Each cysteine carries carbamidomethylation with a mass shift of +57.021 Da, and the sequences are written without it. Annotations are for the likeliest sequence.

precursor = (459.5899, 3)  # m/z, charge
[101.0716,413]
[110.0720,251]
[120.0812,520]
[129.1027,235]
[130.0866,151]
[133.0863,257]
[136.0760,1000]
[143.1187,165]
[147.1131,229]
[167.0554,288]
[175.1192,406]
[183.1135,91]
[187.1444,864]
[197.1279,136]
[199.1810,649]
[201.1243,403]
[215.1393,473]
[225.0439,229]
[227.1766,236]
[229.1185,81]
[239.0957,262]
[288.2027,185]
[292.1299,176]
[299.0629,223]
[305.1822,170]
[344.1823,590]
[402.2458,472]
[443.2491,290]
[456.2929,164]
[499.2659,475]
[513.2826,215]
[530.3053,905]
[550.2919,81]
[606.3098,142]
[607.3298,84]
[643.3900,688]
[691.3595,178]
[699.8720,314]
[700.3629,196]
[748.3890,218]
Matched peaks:
* 136.0760 = immonium Y
* 530.3053 = y4
* 187.1444 = a2
* 643.3900 = y5
* 344.1823 = b3
* 215.1393 = b2
* 402.2458 = y3
* 101.0716 = immonium Q
* 175.1192 = y1
* 201.1243 = int EV-28
* 443.2491 = b4
* 513.2826 = y4-17
* 288.2027 = y2
* 292.1299 = int YQ
* 606.3098 = b5
* 197.1279 = b2-18
* 229.1185 = int EV
Candidate: TLEVYQLQNLR - 0.99
PTMs: none; Theoretical neutral mass: 1375.7460 Da; Precursor mass error: +1.4 ppm; Cleavages seen: 9 of 10; From protein: Carotenoid-cleaving dioxygenase, mitochondrial (BCO2, Q9BYV7); Location: 380-390; Species: Homo sapiens; Measured neutral mass: 1375.748 Da

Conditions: The sample under study is from Homo sapiens. Sample conditions: method: Q Exactive, LC-MS/MS. Enzyme used for proteolysis: trypsin. Tandem mass spectra were obtained by HCD.